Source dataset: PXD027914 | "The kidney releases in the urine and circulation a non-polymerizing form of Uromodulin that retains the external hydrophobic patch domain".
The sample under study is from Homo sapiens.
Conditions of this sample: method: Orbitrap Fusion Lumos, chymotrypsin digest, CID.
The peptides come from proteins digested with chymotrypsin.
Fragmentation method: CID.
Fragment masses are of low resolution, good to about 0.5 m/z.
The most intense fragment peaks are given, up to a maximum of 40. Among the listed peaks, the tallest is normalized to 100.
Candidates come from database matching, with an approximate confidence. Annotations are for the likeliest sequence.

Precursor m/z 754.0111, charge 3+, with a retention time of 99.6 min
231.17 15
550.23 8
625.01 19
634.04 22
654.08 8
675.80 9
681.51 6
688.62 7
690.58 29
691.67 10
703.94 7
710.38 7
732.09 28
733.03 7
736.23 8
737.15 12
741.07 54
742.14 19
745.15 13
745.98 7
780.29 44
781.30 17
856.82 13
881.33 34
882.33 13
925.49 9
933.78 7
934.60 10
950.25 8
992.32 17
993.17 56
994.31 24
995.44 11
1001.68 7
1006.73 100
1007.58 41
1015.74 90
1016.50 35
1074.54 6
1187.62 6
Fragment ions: y2 +PD 231.17 | y7 780.29 | y8 +T 881.33 | b12++ 634.04 | b13++ +L 690.58 | b14++ +T 741.07 | b19++ 1015.74 | y5-H2O 550.23 | b12-H2O++ 625.01 | b13-H2O++ 681.51 | b14-H2O++ 732.09 | b19-H2O++ 1006.73 | y7 isotope 781.30 | y8 isotope 882.33
Top hit: VYGGETKMVETALTPDACYPD
Confidence in the match: probable
Modifications: none
Elemental formula: C98H150N22O35S2
Calculated mass: 2259.0075 Da
Source protein: Immunoglobulin J chain (JCHAIN, P01591)
Observed mass: 2259.011 Da